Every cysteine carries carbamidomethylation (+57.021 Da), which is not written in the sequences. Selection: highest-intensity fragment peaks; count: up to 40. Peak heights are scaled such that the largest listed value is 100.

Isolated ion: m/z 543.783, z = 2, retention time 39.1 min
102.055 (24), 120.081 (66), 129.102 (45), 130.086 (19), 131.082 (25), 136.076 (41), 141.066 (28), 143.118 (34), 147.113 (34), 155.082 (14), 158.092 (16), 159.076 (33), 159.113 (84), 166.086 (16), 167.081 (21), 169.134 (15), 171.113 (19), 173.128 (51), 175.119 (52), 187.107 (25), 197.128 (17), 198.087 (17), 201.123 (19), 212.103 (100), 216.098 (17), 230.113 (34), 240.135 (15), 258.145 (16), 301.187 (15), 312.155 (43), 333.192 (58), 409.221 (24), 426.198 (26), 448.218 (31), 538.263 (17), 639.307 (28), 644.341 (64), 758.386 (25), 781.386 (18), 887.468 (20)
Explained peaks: y1 +K (147.11) | y2 +W (333.19) | y3 +D (448.22) | y5 +PV (644.34) | y6 +N (758.39) | b2 +AS (159.08) | b3 +A (230.11) | y1-H2O (129.10) | y1-NH3 (130.09) | b2-H2O (141.07) | b3-H2O (212.10) | b5-NH3 (426.20) | a2 (131.08) | SAV-H2O internal (240.14) | SAV internal (258.15) | PVD internal (312.16)
Interpretation: ASAVNPVDWK [99%]
Modifications: none | Matched intensity: 47% | Backbone bonds with an ion: 7 of 9 | Protein: Enoyl reductase (ER) domain-containing protein (PTTT1_LOCUS30140, A0A8J9X4U1) | Residues: 40-49 | Neutral mass: 1085.551 Da | Order taken from the database: A1-S2, P6-V7

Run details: The analysed material came from Phaeodactylum tricornutum. Sample details: strain: Pt1 CCMP2561; material: cells; time: 7 days. The protein sample was treated with trypsin for digestion. Instrument: Q Exactive HF, HCD.